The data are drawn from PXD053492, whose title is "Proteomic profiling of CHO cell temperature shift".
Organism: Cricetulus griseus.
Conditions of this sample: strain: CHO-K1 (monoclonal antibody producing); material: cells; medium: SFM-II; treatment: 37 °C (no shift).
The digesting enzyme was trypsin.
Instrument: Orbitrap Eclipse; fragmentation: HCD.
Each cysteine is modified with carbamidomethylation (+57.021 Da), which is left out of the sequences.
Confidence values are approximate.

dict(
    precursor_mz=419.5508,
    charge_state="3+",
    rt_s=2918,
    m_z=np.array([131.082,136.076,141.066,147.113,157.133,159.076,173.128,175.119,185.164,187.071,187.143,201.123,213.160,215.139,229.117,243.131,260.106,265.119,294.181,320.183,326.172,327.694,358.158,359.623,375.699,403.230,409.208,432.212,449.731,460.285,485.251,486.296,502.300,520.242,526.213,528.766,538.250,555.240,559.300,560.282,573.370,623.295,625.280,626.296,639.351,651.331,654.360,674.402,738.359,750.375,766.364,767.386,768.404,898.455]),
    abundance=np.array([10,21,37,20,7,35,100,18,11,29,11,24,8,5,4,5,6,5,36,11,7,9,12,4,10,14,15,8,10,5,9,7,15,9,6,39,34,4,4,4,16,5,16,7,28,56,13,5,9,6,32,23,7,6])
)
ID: TVSAMQHVLDR
Conf.: 0.99
Mods: none
Calculated monoisotopic mass: 1255.6343 Da
Error: -3.0 ppm
Backbone bonds with an ion: 7 of 10
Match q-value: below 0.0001
Peaks accounted for: a2 at 173.128; y1 at 175.119; b2 at 201.123; y5²⁺ at 320.183; y6-NH3²⁺ at 375.699; y3 at 403.230; y7²⁺ at 449.731; y8²⁺ at 485.251; y4 at 502.300; y9²⁺ at 528.766; y5 at 639.351; y7 at 898.455